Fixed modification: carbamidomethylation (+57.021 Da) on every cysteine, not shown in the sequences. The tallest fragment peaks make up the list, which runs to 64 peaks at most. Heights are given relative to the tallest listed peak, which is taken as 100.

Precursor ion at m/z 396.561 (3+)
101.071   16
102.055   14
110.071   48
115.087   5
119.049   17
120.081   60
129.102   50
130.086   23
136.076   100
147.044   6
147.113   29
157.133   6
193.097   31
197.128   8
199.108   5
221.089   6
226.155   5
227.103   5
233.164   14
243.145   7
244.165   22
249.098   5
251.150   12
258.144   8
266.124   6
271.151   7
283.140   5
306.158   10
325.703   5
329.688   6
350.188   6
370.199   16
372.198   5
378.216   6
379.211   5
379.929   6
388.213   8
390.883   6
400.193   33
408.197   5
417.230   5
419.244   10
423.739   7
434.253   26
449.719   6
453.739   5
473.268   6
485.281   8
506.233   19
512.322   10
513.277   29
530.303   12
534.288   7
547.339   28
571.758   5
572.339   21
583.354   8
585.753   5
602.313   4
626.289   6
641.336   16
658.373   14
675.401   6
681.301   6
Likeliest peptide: NRELQIMRK 99%
Molecular formula: C49H90N18O14S; Calculated mass: 1186.6605 Da; Bond coverage: 6 of 8
Fragment annotation:
101.071   16 "immonium Q"
102.055   14 "immonium E"
110.071   48 "n/a"
115.087   5 "n/a"
119.049   17 "n/a"
120.081   60 "n/a"
129.102   50 "y1-18"
130.086   23 "y1-17"
136.076   100 "n/a"
147.044   6 "n/a"
147.113   29 "y1"
157.133   6 "n/a"
193.097   31 "n/a"
197.128   8 "n/a"
199.108   5 "n/a"
221.089   6 "n/a"
226.155   5 "n/a"
227.103   5 "n/a"
233.164   14 "n/a"
243.145   7 "n/a"
244.165   22 "n/a"
249.098   5 "n/a"
251.150   12 "n/a"
258.144   8 "n/a"
266.124   6 "n/a"
271.151   7 "b2"
283.140   5 "n/a"
306.158   10 "n/a"
325.703   5 "n/a"
329.688   6 "y5-17^2+"
350.188   6 "n/a"
370.199   16 "n/a"
372.198   5 "a3"
378.216   6 "n/a"
379.211   5 "n/a"
379.929   6 "n/a"
388.213   8 "n/a"
390.883   6 "prec-17^3+"
400.193   33 "b3"
408.197   5 "n/a"
417.230   5 "y3-17"
419.244   10 "n/a"
423.739   7 "n/a"
434.253   26 "y3"
449.719   6 "n/a"
453.739   5 "n/a"
473.268   6 "n/a"
485.281   8 "a4"
506.233   19 "n/a"
512.322   10 "n/a"
513.277   29 "b4"
530.303   12 "n/a"
534.288   7 "n/a"
547.339   28 "y4"
571.758   5 "n/a"
572.339   21 "n/a"
583.354   8 "n/a"
585.753   5 "n/a"
602.313   4 "n/a"
626.289   6 "n/a"
641.336   16 "b5"
658.373   14 "y5-17"
675.401   6 "y5"
681.301   6 "n/a"

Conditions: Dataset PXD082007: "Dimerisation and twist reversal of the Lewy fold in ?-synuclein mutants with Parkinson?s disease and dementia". Species of origin: Homo sapiens. Recorded for this sample: material: brain; extract: sarkosyl-insoluble fraction; method: label-free LC-MS/MS, Q Exactive Plus. Protein digestion was performed with trypsin. The fragmentation method was HCD.